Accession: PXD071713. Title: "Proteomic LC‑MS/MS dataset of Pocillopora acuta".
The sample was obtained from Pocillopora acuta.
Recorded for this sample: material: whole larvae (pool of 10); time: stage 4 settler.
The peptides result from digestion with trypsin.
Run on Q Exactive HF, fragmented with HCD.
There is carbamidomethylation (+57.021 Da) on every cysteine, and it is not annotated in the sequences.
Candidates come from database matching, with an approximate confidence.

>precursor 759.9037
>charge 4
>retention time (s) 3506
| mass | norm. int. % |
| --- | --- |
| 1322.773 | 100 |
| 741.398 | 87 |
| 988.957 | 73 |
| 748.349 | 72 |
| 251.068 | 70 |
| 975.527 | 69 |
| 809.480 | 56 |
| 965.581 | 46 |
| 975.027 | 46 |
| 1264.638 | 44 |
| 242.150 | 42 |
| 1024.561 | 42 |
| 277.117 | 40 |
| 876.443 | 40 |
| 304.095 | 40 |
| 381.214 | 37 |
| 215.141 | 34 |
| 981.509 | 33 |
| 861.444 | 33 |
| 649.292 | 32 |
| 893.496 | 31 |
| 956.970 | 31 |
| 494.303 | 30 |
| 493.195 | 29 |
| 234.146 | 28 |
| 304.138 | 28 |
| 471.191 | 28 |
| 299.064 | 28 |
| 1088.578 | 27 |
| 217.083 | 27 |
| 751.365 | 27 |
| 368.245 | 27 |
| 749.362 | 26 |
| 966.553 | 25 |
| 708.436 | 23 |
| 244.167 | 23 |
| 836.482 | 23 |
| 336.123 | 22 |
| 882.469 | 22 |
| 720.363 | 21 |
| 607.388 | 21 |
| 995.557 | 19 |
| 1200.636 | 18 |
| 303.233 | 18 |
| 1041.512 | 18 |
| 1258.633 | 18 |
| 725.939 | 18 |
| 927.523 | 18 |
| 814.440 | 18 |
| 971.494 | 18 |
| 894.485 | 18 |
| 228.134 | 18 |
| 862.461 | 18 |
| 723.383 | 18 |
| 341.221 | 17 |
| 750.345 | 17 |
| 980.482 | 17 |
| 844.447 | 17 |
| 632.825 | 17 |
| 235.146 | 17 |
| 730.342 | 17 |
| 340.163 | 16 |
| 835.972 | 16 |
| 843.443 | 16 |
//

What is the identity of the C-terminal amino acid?
Lysine [K].

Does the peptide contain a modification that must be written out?
No modifications to list.

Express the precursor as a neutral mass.
(m/z − 1.00728) × 4 = 3035.586 Da.

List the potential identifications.
TDFEVGVLQVYDGYKPFLGVTTLLFSK - 0.99

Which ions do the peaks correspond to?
{"b2": 217.083, "y2": 234.146, "internal-YDG": 336.123, "internal-VLQ": 341.221, "y3": 381.214, "b4": 493.195, "y4": 494.303, "y5": 607.388, "b6": 649.292, "y6": 708.436, "a7": 720.363, "y13²⁺": 725.939, "b7-H2O": 730.342, "b7": 748.349, "y7": 809.480, "y15²⁺": 835.972, "b8": 861.444, "y16²⁺": 893.496, "y9": 965.581, "b9-H2O": 971.494, "y17²⁺": 975.027, "y17²⁺ M+1": 975.527, "y18²⁺": 1024.561, "b10": 1088.578, "y12": 1322.773}

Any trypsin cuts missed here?
No, none.

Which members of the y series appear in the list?
y2, y3, y4, y5, y6, y7, y9, y12, y13, y15, y16, y17 and y18.

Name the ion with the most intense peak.
Peak at m/z 1322.773, assigned y12: the last 12 residues (PFLGVTTLLFSK), charge 1+.